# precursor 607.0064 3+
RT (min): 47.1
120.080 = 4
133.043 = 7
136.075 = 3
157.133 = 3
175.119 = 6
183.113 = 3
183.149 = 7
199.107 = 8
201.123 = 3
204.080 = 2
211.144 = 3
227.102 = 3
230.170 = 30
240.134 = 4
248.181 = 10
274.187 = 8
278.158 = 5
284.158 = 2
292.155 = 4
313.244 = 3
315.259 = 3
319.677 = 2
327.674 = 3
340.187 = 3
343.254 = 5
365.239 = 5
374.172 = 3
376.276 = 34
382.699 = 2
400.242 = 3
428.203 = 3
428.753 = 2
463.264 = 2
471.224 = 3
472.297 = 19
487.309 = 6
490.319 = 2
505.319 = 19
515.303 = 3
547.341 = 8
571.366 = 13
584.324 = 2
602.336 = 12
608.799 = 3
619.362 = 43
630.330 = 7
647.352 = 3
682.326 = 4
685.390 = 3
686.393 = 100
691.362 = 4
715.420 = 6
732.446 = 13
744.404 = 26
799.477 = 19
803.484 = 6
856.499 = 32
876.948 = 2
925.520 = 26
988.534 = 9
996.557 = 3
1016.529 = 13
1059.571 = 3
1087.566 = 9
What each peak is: y1 at 376.28, y2 at 505.32, y3 at 619.36, y4 at 732.45, y5 at 803.48, b1 at 343.25, b2 at 472.30, b3 at 571.37, b4 at 686.39, b5 at 799.48, b6 at 856.50, b7 at 1016.53, b8 at 1087.57, y2-H2O at 487.31, y3-NH3 at 602.34, y4-NH3 at 715.42, a1 at 315.26, a7 at 988.53, a8 at 1059.57, immonium C(cam) at 133.04, whole tag at 230.17
Possible sequences: {"[+229.1629]-LEVDLGC[+57.0215]ALNEK[+229.1629]": "99%"}
Modified residues: a TMT 6/10/11-plex tag on the N-terminus, carbamidomethylation on C7 and a TMT 6/10/11-plex tag on K12
Error: +0.6 ppm
Source protein: Golgin subfamily A member 4 (Golga4, Q5U4E6)
Location: 1180-1191
Protein's organism: Rattus norvegicus

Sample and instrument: The sample was taken from Rattus norvegicus. Conditions of this sample: material: whole brain. Protease used: trypsin. Fragmentation by HCD; spectra measured on Orbitrap Fusion.